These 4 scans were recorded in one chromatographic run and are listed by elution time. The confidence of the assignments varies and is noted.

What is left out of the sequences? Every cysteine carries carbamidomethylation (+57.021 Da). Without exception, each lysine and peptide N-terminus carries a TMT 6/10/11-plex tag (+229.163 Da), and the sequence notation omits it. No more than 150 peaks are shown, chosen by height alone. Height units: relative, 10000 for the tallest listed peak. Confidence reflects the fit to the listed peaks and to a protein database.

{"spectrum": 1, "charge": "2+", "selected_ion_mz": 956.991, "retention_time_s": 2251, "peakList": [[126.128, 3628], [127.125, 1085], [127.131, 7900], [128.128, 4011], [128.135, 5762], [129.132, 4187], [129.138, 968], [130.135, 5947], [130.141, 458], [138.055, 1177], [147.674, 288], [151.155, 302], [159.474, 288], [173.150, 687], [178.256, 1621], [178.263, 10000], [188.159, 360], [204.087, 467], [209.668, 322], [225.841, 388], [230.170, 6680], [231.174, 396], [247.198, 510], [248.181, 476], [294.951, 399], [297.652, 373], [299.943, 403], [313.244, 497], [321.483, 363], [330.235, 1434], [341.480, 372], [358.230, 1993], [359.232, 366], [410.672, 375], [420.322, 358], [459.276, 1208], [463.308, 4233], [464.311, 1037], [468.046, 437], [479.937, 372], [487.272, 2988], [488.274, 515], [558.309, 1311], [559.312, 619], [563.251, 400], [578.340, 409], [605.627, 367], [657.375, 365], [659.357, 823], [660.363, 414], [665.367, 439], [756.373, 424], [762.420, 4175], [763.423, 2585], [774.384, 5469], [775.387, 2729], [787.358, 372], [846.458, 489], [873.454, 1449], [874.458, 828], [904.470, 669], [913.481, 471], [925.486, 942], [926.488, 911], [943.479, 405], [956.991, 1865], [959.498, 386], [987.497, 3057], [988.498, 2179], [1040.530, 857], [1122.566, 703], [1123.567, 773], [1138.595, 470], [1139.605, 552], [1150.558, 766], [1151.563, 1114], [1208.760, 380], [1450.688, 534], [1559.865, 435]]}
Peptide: QEATDVNYPSDKS as its M+1 isotope (confident)
Modifications: only the fixed ones | Cleavages seen: 11 of 12 | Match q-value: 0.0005 | Measured neutral mass: 1911.967 Da (M+1 peak)
Annotation: 463.308 -> y2 | 578.340 -> y3 | 665.367 -> y4 | 762.420 -> y5 | 925.486 -> y6 | 1138.595 -> y8 | 358.230 -> b1 | 487.272 -> b2 | 558.309 -> b3 | 659.357 -> b4 | 774.384 -> b5 | 873.454 -> b6 | 987.497 -> b7 | 1150.558 -> b8 | 756.373 -> b5-18 | 330.235 -> a1 | 459.276 -> a2 | 959.498 -> a7 | 1122.566 -> a8 | 657.375 -> internal PSDK | 230.170 -> cleaved tag | 126.128 -> reporter | 127.125 -> reporter | 127.131 -> reporter | 128.128 -> reporter | 128.135 -> reporter | 129.132 -> reporter | 129.138 -> reporter | 130.135 -> reporter | 130.141 -> reporter | 231.174 -> cleaved tag 13C | 359.232 -> b1 13C | 464.311 -> y2 13C | 488.274 -> b2 13C | 559.312 -> b3 13C | 660.363 -> b4 13C | 763.423 -> y5 13C | 775.387 -> b5 13C | 874.458 -> b6 13C | 926.488 -> y6 13C | 988.498 -> b7 13C | 1123.567 -> a8 13C | 1139.605 -> y8 13C | 1151.563 -> b8 13C

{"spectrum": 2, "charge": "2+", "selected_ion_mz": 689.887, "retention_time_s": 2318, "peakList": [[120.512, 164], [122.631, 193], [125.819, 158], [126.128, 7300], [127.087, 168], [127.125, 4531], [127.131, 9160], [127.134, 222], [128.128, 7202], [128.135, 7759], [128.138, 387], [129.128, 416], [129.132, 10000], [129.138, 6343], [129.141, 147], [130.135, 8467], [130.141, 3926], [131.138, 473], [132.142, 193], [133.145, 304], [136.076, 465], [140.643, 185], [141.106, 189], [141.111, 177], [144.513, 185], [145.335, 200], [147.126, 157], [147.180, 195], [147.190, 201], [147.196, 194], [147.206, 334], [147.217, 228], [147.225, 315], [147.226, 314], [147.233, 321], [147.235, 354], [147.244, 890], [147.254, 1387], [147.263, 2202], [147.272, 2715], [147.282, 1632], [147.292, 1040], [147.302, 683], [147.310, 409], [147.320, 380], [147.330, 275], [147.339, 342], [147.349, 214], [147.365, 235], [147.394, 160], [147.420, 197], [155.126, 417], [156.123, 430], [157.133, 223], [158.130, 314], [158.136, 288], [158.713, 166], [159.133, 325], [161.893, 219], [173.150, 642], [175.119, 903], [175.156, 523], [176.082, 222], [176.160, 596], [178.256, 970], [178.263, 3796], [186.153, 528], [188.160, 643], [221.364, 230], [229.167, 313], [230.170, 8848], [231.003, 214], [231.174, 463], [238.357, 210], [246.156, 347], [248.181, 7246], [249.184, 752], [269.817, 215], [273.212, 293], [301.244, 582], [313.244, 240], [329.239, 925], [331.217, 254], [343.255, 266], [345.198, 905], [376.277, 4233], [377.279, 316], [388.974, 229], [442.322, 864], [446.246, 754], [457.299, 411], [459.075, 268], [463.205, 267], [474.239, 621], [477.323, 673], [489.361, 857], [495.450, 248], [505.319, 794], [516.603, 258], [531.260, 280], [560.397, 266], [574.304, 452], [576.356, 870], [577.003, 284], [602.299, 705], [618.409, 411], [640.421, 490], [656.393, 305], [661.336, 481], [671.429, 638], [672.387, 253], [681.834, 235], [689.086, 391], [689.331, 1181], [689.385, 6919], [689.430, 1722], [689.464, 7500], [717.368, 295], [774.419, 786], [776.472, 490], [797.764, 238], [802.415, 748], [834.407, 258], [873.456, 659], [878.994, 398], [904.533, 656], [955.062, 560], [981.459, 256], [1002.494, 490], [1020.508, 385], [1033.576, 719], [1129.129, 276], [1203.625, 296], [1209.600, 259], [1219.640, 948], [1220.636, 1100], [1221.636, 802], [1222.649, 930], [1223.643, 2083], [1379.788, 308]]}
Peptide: DEGASLAEK as its M+1 isotope (confident)
Modifications: only the fixed ones | Cleavages seen: 7 of 8 | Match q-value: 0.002 | Measured neutral mass: 1377.759 Da (M+1 peak)
Annotation: 376.277 -> y1 | 505.319 -> y2 | 576.356 -> y3 | 776.472 -> y5 | 904.533 -> y7 | 1033.576 -> y8 | 345.198 -> b1 | 474.239 -> b2 | 531.260 -> b3 | 602.299 -> b4 | 802.415 -> b6 | 873.456 -> b7 | 1002.494 -> b8 | 671.429 -> y4-18 | 446.246 -> a2 | 574.304 -> a4 | 774.419 -> a6 | 689.385 -> prec^2+ | 230.170 -> cleaved tag | 126.128 -> reporter | 127.125 -> reporter | 127.131 -> reporter | 127.134 -> reporter | 128.128 -> reporter | 128.135 -> reporter | 128.138 -> reporter | 129.128 -> reporter | 129.132 -> reporter | 129.138 -> reporter | 129.141 -> reporter | 130.135 -> reporter | 130.141 -> reporter | 131.138 -> reporter | 231.174 -> cleaved tag 13C | 377.279 -> y1 13C

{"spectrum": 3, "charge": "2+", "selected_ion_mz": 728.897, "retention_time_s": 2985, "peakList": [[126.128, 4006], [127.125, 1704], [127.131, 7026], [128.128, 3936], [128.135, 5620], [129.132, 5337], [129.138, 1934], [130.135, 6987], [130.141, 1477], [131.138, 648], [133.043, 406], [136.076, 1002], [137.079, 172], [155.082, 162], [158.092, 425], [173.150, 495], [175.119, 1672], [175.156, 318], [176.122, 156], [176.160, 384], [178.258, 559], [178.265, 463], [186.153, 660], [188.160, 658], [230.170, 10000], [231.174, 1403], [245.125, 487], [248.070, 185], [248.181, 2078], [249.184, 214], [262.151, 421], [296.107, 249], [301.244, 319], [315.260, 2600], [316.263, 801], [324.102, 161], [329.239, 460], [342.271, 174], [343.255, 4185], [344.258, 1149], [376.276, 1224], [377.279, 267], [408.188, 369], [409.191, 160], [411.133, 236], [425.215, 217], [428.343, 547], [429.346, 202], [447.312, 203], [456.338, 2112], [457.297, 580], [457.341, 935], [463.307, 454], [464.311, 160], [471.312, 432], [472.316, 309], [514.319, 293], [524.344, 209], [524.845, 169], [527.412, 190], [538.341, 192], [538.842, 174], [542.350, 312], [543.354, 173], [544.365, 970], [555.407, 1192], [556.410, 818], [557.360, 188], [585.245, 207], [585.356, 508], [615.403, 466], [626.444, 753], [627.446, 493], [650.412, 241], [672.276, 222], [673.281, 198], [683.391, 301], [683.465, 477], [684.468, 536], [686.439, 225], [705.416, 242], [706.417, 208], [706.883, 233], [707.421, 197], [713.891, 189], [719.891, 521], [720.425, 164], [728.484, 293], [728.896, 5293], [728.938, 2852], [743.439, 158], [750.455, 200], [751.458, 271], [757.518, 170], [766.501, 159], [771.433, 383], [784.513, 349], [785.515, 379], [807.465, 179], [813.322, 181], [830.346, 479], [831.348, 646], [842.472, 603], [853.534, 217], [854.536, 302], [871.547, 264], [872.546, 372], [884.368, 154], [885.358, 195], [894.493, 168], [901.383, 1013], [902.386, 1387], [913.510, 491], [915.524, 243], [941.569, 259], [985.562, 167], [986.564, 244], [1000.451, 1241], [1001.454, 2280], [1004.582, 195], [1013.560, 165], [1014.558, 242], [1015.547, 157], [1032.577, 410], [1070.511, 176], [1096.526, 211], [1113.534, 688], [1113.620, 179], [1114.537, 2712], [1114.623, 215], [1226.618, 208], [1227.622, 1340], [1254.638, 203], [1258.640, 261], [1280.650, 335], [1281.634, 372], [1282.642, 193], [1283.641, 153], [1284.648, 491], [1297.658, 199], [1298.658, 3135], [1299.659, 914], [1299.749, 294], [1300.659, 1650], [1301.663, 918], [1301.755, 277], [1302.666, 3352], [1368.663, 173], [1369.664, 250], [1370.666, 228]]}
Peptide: LIVAGTSCYSR as its M+1 isotope (confident)
Modifications: only the fixed ones | Cleavages seen: 10 of 10 | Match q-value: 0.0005 | Measured neutral mass: 1455.779 Da (M+1 peak)
Annotation: 175.119 -> y1 | 262.151 -> y2 | 425.215 -> y3 | 585.245 -> y4 | 672.276 -> y5 | 830.346 -> y7 | 901.383 -> y8 | 1000.451 -> y9 | 1113.534 -> y10 | 343.255 -> b1 | 456.338 -> b2 | 555.407 -> b3 | 626.444 -> b4 | 683.465 -> b5 | 784.513 -> b6 | 871.547 -> b7 | 158.092 -> y1-17 | 245.125 -> y2-17 | 408.188 -> y3-17 | 813.322 -> y7-17 | 766.501 -> b6-18 | 853.534 -> b7-18 | 1013.560 -> b8-18 | 315.260 -> a1 | 428.343 -> a2 | 527.412 -> a3 | 411.133 -> internal SCY | 133.043 -> C(cam) immonium | 136.076 -> Y immonium | 230.170 -> cleaved tag | 126.128 -> reporter | 127.125 -> reporter | 127.131 -> reporter | 128.128 -> reporter | 128.135 -> reporter | 129.132 -> reporter | 129.138 -> reporter | 130.135 -> reporter | 130.141 -> reporter | 131.138 -> reporter | 137.079 -> Y immonium 13C | 176.122 -> y1 13C | 231.174 -> cleaved tag 13C | 316.263 -> a1 13C | 344.258 -> b1 13C | 409.191 -> y3-17 13C | 429.346 -> a2 13C | 457.341 -> b2 13C | 556.410 -> b3 13C | 627.446 -> b4 13C | 673.281 -> y5 13C | 684.468 -> b5 13C | 785.515 -> b6 13C | 831.348 -> y7 13C | 854.536 -> b7-18 13C | 872.546 -> b7 13C | 902.386 -> y8 13C | 1001.454 -> y9 13C | 1014.558 -> b8-18 13C | 1114.537 -> y10 13C

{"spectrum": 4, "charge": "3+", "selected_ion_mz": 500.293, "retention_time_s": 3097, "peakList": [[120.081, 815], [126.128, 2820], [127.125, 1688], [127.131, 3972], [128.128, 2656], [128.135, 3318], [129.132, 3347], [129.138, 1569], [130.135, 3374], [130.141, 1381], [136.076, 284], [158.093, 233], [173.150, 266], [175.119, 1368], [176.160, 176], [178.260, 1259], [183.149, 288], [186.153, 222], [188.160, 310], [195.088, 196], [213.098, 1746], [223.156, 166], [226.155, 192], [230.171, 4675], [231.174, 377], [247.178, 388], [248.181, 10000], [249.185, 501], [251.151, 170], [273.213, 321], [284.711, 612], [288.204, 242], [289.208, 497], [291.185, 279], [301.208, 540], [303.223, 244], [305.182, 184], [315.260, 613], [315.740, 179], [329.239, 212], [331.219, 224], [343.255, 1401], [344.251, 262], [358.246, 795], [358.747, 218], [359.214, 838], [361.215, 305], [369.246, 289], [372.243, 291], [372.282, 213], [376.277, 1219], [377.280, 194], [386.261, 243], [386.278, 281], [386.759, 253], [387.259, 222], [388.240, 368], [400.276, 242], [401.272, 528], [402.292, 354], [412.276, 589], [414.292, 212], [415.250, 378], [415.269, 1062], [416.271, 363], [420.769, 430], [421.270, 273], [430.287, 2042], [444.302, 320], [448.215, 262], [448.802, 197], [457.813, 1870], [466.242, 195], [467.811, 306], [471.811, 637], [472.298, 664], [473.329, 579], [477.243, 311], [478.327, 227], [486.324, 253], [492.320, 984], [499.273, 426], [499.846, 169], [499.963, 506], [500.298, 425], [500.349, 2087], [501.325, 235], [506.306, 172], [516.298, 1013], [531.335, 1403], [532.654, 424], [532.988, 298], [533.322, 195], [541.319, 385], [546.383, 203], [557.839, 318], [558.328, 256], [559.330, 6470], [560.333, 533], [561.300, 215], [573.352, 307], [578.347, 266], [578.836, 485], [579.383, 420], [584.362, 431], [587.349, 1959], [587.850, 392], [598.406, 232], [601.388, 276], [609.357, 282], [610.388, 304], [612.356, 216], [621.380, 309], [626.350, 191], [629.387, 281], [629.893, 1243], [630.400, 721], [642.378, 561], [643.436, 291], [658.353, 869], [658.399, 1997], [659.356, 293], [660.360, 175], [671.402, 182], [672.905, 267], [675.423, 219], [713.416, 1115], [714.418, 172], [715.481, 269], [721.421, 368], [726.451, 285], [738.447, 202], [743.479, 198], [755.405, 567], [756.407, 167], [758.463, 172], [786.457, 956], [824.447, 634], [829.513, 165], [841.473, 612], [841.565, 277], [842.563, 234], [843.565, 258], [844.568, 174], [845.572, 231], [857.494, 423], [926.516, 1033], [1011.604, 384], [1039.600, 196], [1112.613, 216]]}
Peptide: RPIFPPLSGER as its M+1 isotope (leaning)
Measured neutral mass: 1497.857 Da (M+1 peak)
Annotation: 175.119 -> y1 | 448.215 -> y4 | 561.300 -> y5 | 658.353 -> y6 | 755.405 -> y7 | 1112.613 -> y10 | 743.479 -> b4 | 372.243 -> b4^2+ | 420.769 -> b5^2+ | 158.093 -> y1-17 | 579.383 -> b3-17 | 726.451 -> b4-17 | 715.481 -> a4 | 499.963 -> prec^3+ | 120.081 -> F immonium | 230.171 -> cleaved tag | 126.128 -> reporter | 127.125 -> reporter | 127.131 -> reporter | 128.128 -> reporter | 128.135 -> reporter | 129.132 -> reporter | 129.138 -> reporter | 130.135 -> reporter | 130.141 -> reporter | 231.174 -> cleaved tag 13C | 421.270 -> b5^2+ 13C | 500.298 -> prec^3+ 13C | 659.356 -> y6 13C | 660.360 -> y6 13C2 | 756.407 -> y7 13C

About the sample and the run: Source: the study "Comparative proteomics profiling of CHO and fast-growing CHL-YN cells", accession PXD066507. The sample was obtained from Cricetulus griseus. The study compares the proteomes of antibody-producing Chinese hamster lung (CHL-YN) cells, antibody-producing CHO-K1 cells and Chinese hamster lung tissue. The aim is to find which features of the fast-growing CHL-YN host come from the tissue and which are unique to the cell line. Biological triplicates of each group were TMT10plex-labelled, pooled and fractionated into 24 fractions, so each run holds all groups. Sample details: tmt channels: CHO-K1-IgG cells, CHL-YN-IgG cells, lung tissue (triplicates); fraction: 24. The peptides come from proteins digested with trypsin. For these measurements the instrument was Orbitrap Fusion Lumos and fragmentation was done by HCD.